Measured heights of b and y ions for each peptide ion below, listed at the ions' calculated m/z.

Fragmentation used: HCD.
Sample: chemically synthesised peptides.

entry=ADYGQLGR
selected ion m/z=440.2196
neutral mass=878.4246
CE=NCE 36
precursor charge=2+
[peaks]
mz:175.12; intensity:164; assignment:y1+ | mz:187.07; intensity:117; assignment:b2+ | mz:232.14; intensity:177; assignment:y2+ | mz:345.22; intensity:224; assignment:y3+ | mz:473.28; intensity:167; assignment:y4+ |
mz:530.30; intensity:1000; assignment:y5+ | mz:693.37; intensity:418; assignment:y6+ | mz:808.39; intensity:95; assignment:y7+

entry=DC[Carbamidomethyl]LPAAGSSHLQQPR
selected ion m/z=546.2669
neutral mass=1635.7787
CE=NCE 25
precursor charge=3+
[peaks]
mz:272.17; intensity:12; assignment:y2+ | mz:276.06; intensity:226; assignment:b2+ | mz:389.15; intensity:60; assignment:b3+ | mz:400.23; intensity:9; assignment:y3+ | mz:433.24; intensity:2; assignment:y7++ |
mz:476.75; intensity:3; assignment:y8++ | mz:486.20; intensity:2; assignment:b4+ | mz:505.26; intensity:21; assignment:y9++ | mz:528.29; intensity:12; assignment:y4+ | mz:540.78; intensity:54; assignment:y10++ |
mz:576.30; intensity:34; assignment:y11++ | mz:624.83; intensity:1000; assignment:y12++ | mz:628.28; intensity:3; assignment:b6+ | mz:641.37; intensity:9; assignment:y5+ | mz:681.37; intensity:177; assignment:y13++ |
mz:683.31; intensity:2; assignment:b13++ | mz:778.43; intensity:7; assignment:y6+ | mz:865.46; intensity:6; assignment:y7+ | mz:952.50; intensity:3; assignment:y8+ | mz:1009.52; intensity:7; assignment:y9+ |
mz:1080.55; intensity:5; assignment:y10+ | mz:1151.59; intensity:3; assignment:y11+

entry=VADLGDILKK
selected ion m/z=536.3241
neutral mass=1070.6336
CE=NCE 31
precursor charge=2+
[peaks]
mz:147.11; intensity:222; assignment:y1+ | mz:171.11; intensity:585; assignment:b2+ | mz:275.21; intensity:133; assignment:y2+ | mz:286.14; intensity:713; assignment:b3+ | mz:388.29; intensity:77; assignment:y3+ |
mz:393.76; intensity:117; assignment:y7++ | mz:399.22; intensity:131; assignment:b4+ | mz:451.27; intensity:396; assignment:y8++ | mz:456.25; intensity:21; assignment:b5+ | mz:486.79; intensity:545; assignment:y9++ |
mz:501.38; intensity:110; assignment:y4+ | mz:571.27; intensity:43; assignment:b6+ | mz:616.40; intensity:66; assignment:y5+ | mz:673.42; intensity:634; assignment:y6+ | mz:684.36; intensity:53; assignment:b7+ |
mz:786.51; intensity:307; assignment:y7+ | mz:797.44; intensity:35; assignment:b8+ | mz:901.54; intensity:1000; assignment:y8+ | mz:972.57; intensity:468; assignment:y9+

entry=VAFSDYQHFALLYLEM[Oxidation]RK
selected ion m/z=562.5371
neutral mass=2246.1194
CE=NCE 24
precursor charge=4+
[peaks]
mz:147.11; intensity:8; assignment:y1+ | mz:171.11; intensity:182; assignment:b2+ | mz:225.63; intensity:3; assignment:y3++ | mz:318.18; intensity:9; assignment:b3+ | mz:428.22; intensity:9; assignment:y6++ |
mz:450.25; intensity:7; assignment:y3+ | mz:484.77; intensity:5; assignment:y7++ | mz:522.28; intensity:5; assignment:y12+++ | mz:576.64; intensity:24; assignment:y13+++ | mz:576.83; intensity:5; assignment:y9++ |
mz:579.29; intensity:13; assignment:y4+ | mz:614.98; intensity:40; assignment:y14+++ | mz:643.99; intensity:211; assignment:y15+++ | mz:650.36; intensity:20; assignment:y10++ | mz:693.01; intensity:1000; assignment:y16+++ |
mz:696.85; intensity:6; assignment:b12++ | mz:716.69; intensity:366; assignment:y17+++ | mz:718.89; intensity:35; assignment:y11++ | mz:782.92; intensity:21; assignment:y12++ | mz:855.44; intensity:16; assignment:y6+ |
mz:864.45; intensity:19; assignment:y13++ | mz:921.96; intensity:37; assignment:y14++ | mz:965.48; intensity:48; assignment:y15++

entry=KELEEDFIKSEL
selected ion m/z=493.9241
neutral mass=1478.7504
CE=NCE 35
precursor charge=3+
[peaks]
mz:132.10; intensity:930; assignment:y1+ | mz:258.14; intensity:211; assignment:b2+ | mz:315.16; intensity:23; assignment:b5++ | mz:348.18; intensity:68; assignment:y3+ | mz:368.72; intensity:40; assignment:y6++ |
mz:371.23; intensity:352; assignment:b3+ | mz:476.27; intensity:1000; assignment:y4+ | mz:500.27; intensity:438; assignment:b4+ | mz:589.36; intensity:637; assignment:y5+ | mz:610.31; intensity:44; assignment:b10++ |
mz:629.31; intensity:287; assignment:b5+ | mz:674.84; intensity:36; assignment:b11++ | mz:736.42; intensity:138; assignment:y6+ | mz:744.34; intensity:886; assignment:b6+ | mz:851.45; intensity:27; assignment:y7+ |
mz:891.41; intensity:224; assignment:b7+ | mz:1004.49; intensity:151; assignment:b8+

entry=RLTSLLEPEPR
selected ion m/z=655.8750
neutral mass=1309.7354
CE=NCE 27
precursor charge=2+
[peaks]
mz:175.12; intensity:54; assignment:y1+ | mz:272.17; intensity:1000; assignment:y2+ | mz:498.27; intensity:478; assignment:y4+ | mz:571.36; intensity:21; assignment:b5+ | mz:684.44; intensity:26; assignment:b6+ |
mz:740.39; intensity:16; assignment:y6+ | mz:813.48; intensity:512; assignment:b7+ | mz:853.48; intensity:11; assignment:y7+ | mz:910.54; intensity:13; assignment:b8+ | mz:1039.58; intensity:920; assignment:b9+ |
mz:1041.56; intensity:20; assignment:y9+ | mz:1136.63; intensity:16; assignment:b10+ | mz:1154.64; intensity:56; assignment:y10+

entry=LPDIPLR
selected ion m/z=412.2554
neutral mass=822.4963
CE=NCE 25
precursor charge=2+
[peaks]
mz:175.12; intensity:13; assignment:y1+ | mz:211.14; intensity:37; assignment:b2+ | mz:249.67; intensity:1; assignment:y4++ | mz:288.20; intensity:3; assignment:y2+ | mz:326.17; intensity:65; assignment:b3+ |
mz:355.71; intensity:1000; assignment:y6++ | mz:385.26; intensity:157; assignment:y3+ | mz:439.26; intensity:11; assignment:b4+ | mz:498.34; intensity:100; assignment:y4+ | mz:536.31; intensity:2; assignment:b5+ |
mz:613.37; intensity:183; assignment:y5+ | mz:649.39; intensity:1; assignment:b6+ | mz:710.42; intensity:128; assignment:y6+

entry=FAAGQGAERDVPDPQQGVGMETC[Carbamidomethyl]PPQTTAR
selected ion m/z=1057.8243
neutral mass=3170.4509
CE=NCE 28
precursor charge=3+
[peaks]
mz:175.12; intensity:56; assignment:y1+ | mz:219.11; intensity:156; assignment:b2+ | mz:246.16; intensity:51; assignment:y2+ | mz:290.15; intensity:42; assignment:b3+ | mz:337.19; intensity:44; assignment:y6++ |
mz:347.20; intensity:57; assignment:y3+ | mz:385.71; intensity:285; assignment:y7++ | mz:448.25; intensity:110; assignment:y4+ | mz:465.73; intensity:23; assignment:y8++ | mz:475.23; intensity:27; assignment:b5+ |
mz:551.77; intensity:26; assignment:b11++ | mz:576.31; intensity:25; assignment:y5+ | mz:600.29; intensity:16; assignment:b12++ | mz:657.81; intensity:35; assignment:b13++ | mz:673.36; intensity:145; assignment:y6+ |
mz:706.33; intensity:29; assignment:b14++ | mz:752.85; intensity:24; assignment:y14++ | mz:770.42; intensity:1000; assignment:y7+ | mz:816.88; intensity:33; assignment:y15++ | mz:834.39; intensity:46; assignment:b16++ |
mz:862.90; intensity:139; assignment:b17++ | mz:888.43; intensity:22; assignment:b9+ | mz:912.44; intensity:81; assignment:b18++ | mz:929.43; intensity:212; assignment:y17++ | mz:930.45; intensity:375; assignment:y8+ |
mz:940.95; intensity:44; assignment:b19++ | mz:1003.46; intensity:221; assignment:b10+ | mz:1031.49; intensity:362; assignment:y9+ | mz:1035.47; intensity:83; assignment:y19++ | mz:1102.53; intensity:588; assignment:b11+ |
mz:1142.52; intensity:37; assignment:y21++ | mz:1160.54; intensity:312; assignment:y10+ | mz:1220.57; intensity:25; assignment:y22++ | mz:1291.58; intensity:141; assignment:y11+ | mz:1298.58; intensity:18; assignment:b25++ |
mz:1314.61; intensity:635; assignment:b13+ | mz:1320.61; intensity:22; assignment:y24++ | mz:1348.60; intensity:680; assignment:y12+ | mz:1349.12; intensity:79; assignment:y25++ | mz:1411.66; intensity:28; assignment:b14+ |
mz:1413.13; intensity:18; assignment:b27++ | mz:1441.66; intensity:45; assignment:y27++ | mz:1447.67; intensity:86; assignment:y13+ | mz:1504.69; intensity:226; assignment:y14+ | mz:1539.72; intensity:107; assignment:b15+ |
mz:1632.75; intensity:61; assignment:y15+ | mz:1667.78; intensity:33; assignment:b16+ | mz:1724.80; intensity:19; assignment:b17+ | mz:1823.87; intensity:22; assignment:b18+ | mz:1857.86; intensity:36; assignment:y17+